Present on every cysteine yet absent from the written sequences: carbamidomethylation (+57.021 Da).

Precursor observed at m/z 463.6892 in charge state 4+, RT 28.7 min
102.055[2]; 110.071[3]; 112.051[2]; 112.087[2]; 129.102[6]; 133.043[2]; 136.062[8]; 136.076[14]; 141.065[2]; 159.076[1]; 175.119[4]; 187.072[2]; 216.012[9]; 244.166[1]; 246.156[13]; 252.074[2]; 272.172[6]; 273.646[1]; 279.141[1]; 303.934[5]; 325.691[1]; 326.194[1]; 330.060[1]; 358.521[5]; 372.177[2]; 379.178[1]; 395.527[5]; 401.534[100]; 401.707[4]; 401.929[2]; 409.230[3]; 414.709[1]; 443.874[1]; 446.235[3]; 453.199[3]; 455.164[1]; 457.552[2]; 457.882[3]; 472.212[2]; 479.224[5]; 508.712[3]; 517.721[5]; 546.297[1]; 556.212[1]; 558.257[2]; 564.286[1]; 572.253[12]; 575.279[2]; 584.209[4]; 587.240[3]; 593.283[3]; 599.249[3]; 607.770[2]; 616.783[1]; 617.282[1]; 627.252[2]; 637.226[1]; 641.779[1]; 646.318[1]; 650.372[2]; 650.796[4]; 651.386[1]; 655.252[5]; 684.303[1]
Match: HYN(-nh3)GEAYEDDEHHPR - 70%
Neutral mass: 1850.728 Da
What each peak is: imm(Y) (136.08); y(2) (272.17); b(6) (655.25); y(8)^2 (517.72); y(1) (175.12); b(5) (584.21); y(8)-H2O^2 (508.71); y(9)^2 (599.25); imm(H) (110.07); y(7)^2 (453.20); y(3) (409.23); imm(E) (102.06); a(6) (627.25); imm(R-NH3) (112.09); a(5) (556.21); y(4)^2 (273.65); b(4) (455.16); y(4) (546.30); b(6)-H2O (637.23)

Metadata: Sample from Mus musculus. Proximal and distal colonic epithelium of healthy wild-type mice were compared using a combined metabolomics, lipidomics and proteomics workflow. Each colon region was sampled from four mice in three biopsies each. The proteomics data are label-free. Sample conditions: genotype: wild type; health: healthy. The protease here was trypsin. Fragmentation was carried out by HCD, with Q Exactive HF-X as the instrument.